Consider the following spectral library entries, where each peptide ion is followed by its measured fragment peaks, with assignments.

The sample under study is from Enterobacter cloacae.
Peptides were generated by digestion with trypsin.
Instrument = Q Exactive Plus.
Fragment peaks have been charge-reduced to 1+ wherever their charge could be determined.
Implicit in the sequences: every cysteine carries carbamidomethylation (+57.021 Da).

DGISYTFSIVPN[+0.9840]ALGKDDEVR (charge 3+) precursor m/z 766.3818
173.129[2] int(IS-CO)
175.119[2] y1
201.124[5] int(IS)
204.135[1]
223.108[3] int(SY-CO)
249.124[2] int(TF)
251.103[2] int(SY)
258.145[5] a3
274.188[4] y2
286.140[4] b3
291.098[1]
300.190[2] int(SIV)
318.145[3] int(TFS-H2O)
330.181[5] int(FSI-H2O)
334.140[2] int(SYT-H2O)
336.154[2] int(TFS)
348.192[2] int(FSI)
352.150[2] int(SYT)
355.161[5] b4-H2O
368.205[1]
373.173[3] b4
403.234[3] y3
431.230[4]
449.240[2] int(TFSI)
481.210[2]
499.219[1] int(SYTF)
518.261[3] y4
529.308[5]
558.326[3]
583.308[2]
609.304[1]
615.348[12]
633.282[2] y5
642.394[2]
663.316[3]
728.432[6]
761.378[2] y6
818.402[7] y7
828.475[3]
875.500[6]
931.486[5] y8
941.428[1]
988.585[2]
1002.522[18] y9
1033.596[6]
1092.586[5]
1117.541[4]
1117.549[9] y10
1147.594[3]
1165.602[2]
1196.592[11] y11-H2O
1213.625[2]
1214.604[100] y11
1284.670[2]
1294.659[3]
1312.667[8]
1313.672[10] y12
1425.755[6]
1513.789[6] y14
1660.855[3] y15
1761.907[2] y16
1857.039[16]
2012.005[3] y18
2059.100[5]
Probability correct: 0.99